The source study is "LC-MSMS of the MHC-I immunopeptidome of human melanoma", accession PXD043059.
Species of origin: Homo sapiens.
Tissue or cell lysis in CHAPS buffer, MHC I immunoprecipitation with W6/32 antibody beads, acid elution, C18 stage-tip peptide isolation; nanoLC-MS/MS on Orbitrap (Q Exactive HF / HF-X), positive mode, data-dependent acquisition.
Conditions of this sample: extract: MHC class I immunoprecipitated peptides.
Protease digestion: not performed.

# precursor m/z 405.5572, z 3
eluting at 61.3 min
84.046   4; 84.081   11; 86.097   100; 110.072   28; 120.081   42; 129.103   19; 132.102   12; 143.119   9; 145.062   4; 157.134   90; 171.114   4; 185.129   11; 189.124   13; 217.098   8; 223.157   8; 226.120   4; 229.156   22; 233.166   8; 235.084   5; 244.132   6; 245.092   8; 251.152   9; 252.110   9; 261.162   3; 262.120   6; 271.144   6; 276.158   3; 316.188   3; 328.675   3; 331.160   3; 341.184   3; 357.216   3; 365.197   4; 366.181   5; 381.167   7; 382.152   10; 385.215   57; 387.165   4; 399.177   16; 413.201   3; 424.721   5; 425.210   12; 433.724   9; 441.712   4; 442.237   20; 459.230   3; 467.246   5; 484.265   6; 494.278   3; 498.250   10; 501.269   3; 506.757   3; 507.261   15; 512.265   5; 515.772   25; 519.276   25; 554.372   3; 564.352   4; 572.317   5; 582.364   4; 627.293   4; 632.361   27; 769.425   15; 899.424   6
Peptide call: ALFNHIDKSGL
Probability: 99%
Mods: none | Formula: C55H87N15O16 | Precursor mass error: +3.5 ppm | Backbone bonds with an ion: 9 of 10 | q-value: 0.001
Fragment annotation:
imm K-NH3	84.081
imm L/I	86.097
imm H	110.072
imm F	120.081
y_1	132.102
internal SG	145.062
a_2	157.134
y_2-H2O	171.114
b_2	185.129
y_2	189.124
internal HI-CO	223.157
internal LF-CO	233.166
internal DK	244.132
internal HI	251.152
internal NH	252.110
internal LF	261.162
internal FN	262.120
y_3	276.158
internal DKS	331.160
internal IDK	357.216
internal NHI	365.197
internal HID	366.181
y_7++	385.215
internal FNH	399.177
y_8-NH3++	433.724
y_8++	442.237
internal HIDK	494.278
y_5-H2O	501.269
y_9-NH3++	507.261
internal LFNH	512.265
y_9++	515.772
y_5	519.276
y_10++	572.317
y_6	632.361
y_7	769.425